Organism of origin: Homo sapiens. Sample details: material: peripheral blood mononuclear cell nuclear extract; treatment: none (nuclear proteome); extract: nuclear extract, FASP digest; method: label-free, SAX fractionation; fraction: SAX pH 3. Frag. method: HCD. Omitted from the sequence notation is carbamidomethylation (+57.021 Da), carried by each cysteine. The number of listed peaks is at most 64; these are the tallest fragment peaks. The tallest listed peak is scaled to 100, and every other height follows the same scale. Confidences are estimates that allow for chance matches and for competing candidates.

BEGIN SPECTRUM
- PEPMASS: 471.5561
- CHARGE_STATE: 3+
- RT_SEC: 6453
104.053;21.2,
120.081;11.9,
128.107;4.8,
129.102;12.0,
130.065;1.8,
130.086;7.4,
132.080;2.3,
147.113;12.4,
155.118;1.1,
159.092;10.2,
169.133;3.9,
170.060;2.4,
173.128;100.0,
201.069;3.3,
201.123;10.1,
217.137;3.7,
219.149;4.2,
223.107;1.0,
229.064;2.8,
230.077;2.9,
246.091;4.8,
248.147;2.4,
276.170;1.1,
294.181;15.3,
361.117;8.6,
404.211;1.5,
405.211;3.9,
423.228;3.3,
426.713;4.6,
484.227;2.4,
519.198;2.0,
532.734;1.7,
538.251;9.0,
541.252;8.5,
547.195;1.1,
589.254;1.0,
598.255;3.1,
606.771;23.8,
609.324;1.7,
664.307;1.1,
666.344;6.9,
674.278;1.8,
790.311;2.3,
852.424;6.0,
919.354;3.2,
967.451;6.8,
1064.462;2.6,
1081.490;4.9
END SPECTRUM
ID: SLMNDWKDEFK
Confidence: 0.99
Mods: none | Calculated monoisotopic mass: 1411.6442 Da | Mass error: +1.6 ppm | Explained intensity: 86% | Organism: Homo sapiens | Measured neutral mass: 1411.646 Da | Residues whose order the peaks leave open: S1-L2
Annotated peaks: a2 = 173.128; y9^2 = 606.771; immonium M = 104.053; y2 = 294.181; y1 = 147.113; y1-H2O = 129.102; immonium F = 120.081; immonium W = 159.092; b2 = 201.123; y4 = 538.251; internal MND = 361.117; y8^2 = 541.252; y1-NH3 = 130.086; y5 = 666.344; y7 = 967.451; y6 = 852.424; y8 = 1081.490; internal MN = 246.091; y6^2 = 426.713; y3-H2O = 405.211; y3 = 423.228; y9-NH3^2 = 598.255; internal ND = 230.077; y8-NH3 = 1064.462; y7^2 = 484.227; y8-NH3^2 = 532.734; internal MNDW = 547.195; y2-H2O = 276.170